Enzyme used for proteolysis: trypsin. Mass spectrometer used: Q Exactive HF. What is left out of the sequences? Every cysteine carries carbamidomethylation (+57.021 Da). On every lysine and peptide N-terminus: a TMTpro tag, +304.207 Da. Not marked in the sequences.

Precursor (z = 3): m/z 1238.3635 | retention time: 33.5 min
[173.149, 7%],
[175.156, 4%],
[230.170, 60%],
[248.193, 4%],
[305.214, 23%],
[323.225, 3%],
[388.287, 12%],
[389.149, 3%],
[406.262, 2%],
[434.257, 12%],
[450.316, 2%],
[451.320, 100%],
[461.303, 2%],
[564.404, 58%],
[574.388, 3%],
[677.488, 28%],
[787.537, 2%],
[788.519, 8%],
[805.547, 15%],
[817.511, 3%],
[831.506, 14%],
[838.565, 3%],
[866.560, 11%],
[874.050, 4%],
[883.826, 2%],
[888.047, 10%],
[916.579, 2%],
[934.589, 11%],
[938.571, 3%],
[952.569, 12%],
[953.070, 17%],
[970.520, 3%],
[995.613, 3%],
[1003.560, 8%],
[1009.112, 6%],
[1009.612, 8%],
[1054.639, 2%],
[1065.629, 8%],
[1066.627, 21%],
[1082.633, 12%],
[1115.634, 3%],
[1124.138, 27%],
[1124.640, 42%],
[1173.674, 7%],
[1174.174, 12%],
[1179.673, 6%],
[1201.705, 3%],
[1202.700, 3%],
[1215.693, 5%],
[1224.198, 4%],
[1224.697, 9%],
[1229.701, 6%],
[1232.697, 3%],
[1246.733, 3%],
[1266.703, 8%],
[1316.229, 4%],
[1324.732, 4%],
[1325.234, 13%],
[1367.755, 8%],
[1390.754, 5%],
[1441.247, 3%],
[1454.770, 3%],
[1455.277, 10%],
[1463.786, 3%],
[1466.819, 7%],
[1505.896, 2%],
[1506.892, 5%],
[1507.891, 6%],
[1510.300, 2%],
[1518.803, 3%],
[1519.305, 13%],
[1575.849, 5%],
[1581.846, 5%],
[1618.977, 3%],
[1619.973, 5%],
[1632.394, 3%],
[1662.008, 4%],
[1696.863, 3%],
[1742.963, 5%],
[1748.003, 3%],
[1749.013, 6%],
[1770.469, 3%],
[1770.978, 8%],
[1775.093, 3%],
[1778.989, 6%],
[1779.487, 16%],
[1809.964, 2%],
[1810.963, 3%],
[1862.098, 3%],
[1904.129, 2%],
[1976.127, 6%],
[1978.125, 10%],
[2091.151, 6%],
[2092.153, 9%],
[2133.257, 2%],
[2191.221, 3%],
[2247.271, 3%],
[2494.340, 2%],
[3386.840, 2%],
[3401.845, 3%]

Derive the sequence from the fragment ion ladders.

With a charge of 3+, the precursor at m/z 1238.3635 amounts to 3712.069 Da as a neutral molecule.

y series | from C-terminus | start H2O + H+ (19.018):
y1 451.320: +432.302 = K(+304.21)
y2 564.404: +113.084 = L/I
y3 677.488: +113.084 = L/I
y4 805.547: +128.059 = Q
y5 934.589: +129.042 = E
y6 1065.629: +131.040 = M
y7 1179.673: +114.044 = N
y8 1266.703: +87.030 = S
y9 1367.755: +101.052 = T
y10 1466.819: +99.064 = V
y11 1581.846: +115.027 = D
y12 1696.863: +115.017 = D
y13 1809.964: +113.101 = L/I
Subtracting the last y ion from MH+: 1903.11 = residues not identified by this step

Beginning at a proton (1.007), read the b ions from the N-terminus:
b1 434.257: +433.250 = E with the terminal +304.21
b2 866.560: +432.303 = K(+304.21)
b4 1082.633: +216.073 = a mass that would fit D + T, or E + S
b5 1229.701: +147.068 = F
b6 1662.008: +432.307 = K(+304.21)
b7 1775.093: +113.085 = L/I
b8 1904.129: +129.036 = E
b(n) 2247.271: +343.142 = residues not identified by this step

Combined: EK[216.073 Da]FKLELDDVTSNMEQLLK. These steps give only the mass of each gap. Any L could be I.

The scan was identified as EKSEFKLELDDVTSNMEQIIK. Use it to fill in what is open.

Gap 216.073 -> SE (216.075)
Its calculated mass is 3712.075 Da, and the precursor gives 3712.069.

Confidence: 99%
Fragment assignments: 305.214 (whole tag) | 389.149 (internal-MEQ) | 406.262 (a1) | 434.257 (b1) | 451.320 (y1) | 564.404 (y2) | 677.488 (y3) | 787.537 (y4-H2O) | 788.519 (y4-NH3) | 805.547 (y4) | 831.506 (b6++) | 838.565 (a2) | 866.560 (b2) | 888.047 (b7++) | 916.579 (y5-H2O) | 934.589 (y5) | 952.569 (b8++) | 953.070 (b8++ iso1) | 1009.112 (b9++) | 1009.612 (b9++ iso1) | 1054.639 (a4) | 1065.629 (y6) | 1066.627 (b10++) | 1082.633 (b4) | 1115.634 (b11-NH3++) | 1124.138 (b11++) | 1124.640 (b11++ iso1) | 1173.674 (b12++) | 1174.174 (b12++ iso1) | 1179.673 (y7) | 1201.705 (a5) | 1202.700 (a5 iso1) | 1215.693 (b13-NH3++) | 1224.198 (b13++) | 1224.697 (b13++ iso1) | 1229.701 (b5) | 1232.697 (p-NH3+++) | 1266.703 (y8) | 1316.229 (y17++) | 1324.732 (b15++) | 1325.234 (b15++ iso1) | 1367.755 (y9) | 1454.770 (b17++) | 1466.819 (y10) | 1510.300 (b18-NH3++) | 1518.803 (b18++) | 1581.846 (y11) | 1662.008 (b6) | 1696.863 (y12) | 1775.093 (b7) | 1809.964 (y13) | 1810.963 (y13 iso1) | 1904.129 (b8) | 2247.271 (b11)